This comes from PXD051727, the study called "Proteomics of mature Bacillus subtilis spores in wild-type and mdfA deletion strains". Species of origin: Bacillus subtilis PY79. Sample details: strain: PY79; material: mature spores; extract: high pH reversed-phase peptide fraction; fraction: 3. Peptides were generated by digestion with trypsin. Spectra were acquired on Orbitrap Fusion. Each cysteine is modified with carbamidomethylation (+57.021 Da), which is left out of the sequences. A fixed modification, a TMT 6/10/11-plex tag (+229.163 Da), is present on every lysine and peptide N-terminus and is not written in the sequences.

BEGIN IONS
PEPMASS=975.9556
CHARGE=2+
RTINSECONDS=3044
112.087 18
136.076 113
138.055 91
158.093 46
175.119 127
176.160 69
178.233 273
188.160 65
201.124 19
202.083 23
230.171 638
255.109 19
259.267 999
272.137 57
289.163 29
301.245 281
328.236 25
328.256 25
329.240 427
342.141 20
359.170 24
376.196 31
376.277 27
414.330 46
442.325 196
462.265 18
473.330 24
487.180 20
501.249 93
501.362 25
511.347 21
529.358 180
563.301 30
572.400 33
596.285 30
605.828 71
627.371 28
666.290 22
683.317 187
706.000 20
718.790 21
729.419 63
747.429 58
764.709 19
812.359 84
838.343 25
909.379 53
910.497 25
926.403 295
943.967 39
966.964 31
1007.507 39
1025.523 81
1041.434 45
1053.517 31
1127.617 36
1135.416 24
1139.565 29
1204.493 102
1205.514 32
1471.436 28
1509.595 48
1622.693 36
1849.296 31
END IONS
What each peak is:
* 112.087 = R-NH3 immonium
* 136.076 = Y immonium
* 158.093 = y1-NH3
* 175.119 = y1
* 201.124 = internal IS
* 202.083 = internal SN
* 230.171 = intact tag
* 272.137 = y2-NH3
* 289.163 = y2
* 301.245 = a1
* 329.240 = b1
* 359.170 = y3-NH3
* 376.196 = y3
* 414.330 = a2
* 442.325 = b2
* 501.362 = a3
* 511.347 = b3-H2O
* 529.358 = b3
* 596.285 = y5
* 666.290 = y6-NH3
* 683.317 = y6
* 729.419 = b4-H2O
* 747.429 = b4
* 812.359 = y7
* 909.379 = y8-NH3
* 910.497 = b5
* 926.403 = y8
* 966.964 = parent-H2O++
* 1007.507 = b6-H2O
* 1025.523 = b6
* 1041.434 = y9
* 1139.565 = b7
* 1204.493 = y10
* 1509.595 = y12
* 1622.693 = y13
Top hit: VISW[Dioxidation]YDNESGYSNR
Reliability: 90%
Mass error: +0.4 ppm
Bonds covered: 12 of 13
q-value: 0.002
Source protein: Glyceraldehyde-3-phosphate dehydrogenase 1 (gapA, P09124)
Residues: 309-322
Taxon: Bacillus subtilis
Observed mass: 1949.897 Da